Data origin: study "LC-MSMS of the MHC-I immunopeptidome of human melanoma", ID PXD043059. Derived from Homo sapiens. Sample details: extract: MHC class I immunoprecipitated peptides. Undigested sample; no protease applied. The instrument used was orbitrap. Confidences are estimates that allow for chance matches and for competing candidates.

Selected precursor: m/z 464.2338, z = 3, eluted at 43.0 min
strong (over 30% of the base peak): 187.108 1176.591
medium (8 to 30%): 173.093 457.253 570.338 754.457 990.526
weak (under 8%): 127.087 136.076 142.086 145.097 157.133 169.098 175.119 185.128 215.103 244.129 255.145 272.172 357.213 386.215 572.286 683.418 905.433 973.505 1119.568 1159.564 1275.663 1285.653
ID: DVGEYVRHYPR
How sure: firm, 99%
Elemental formula: C62H91N19O18 | Monoisotopic mass: 1389.6789 Da | Bonds covered: 6 of 10 | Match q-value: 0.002 | Protein: V-type proton ATPase subunit H (ATP6V1H, Q9UI12) | Residues: 413-423 | Order not fixed by the main ion series: Y5-Y9
Marked peaks:
175.119  y1
272.172  y2
990.526  y7
1119.568  y8
1176.591  y9
1275.663  y10
215.103  b2
255.145  y2-NH3
973.505  y7-NH3
1159.564  y9-NH3
187.108  a2
244.129  a3
136.076  immonium Y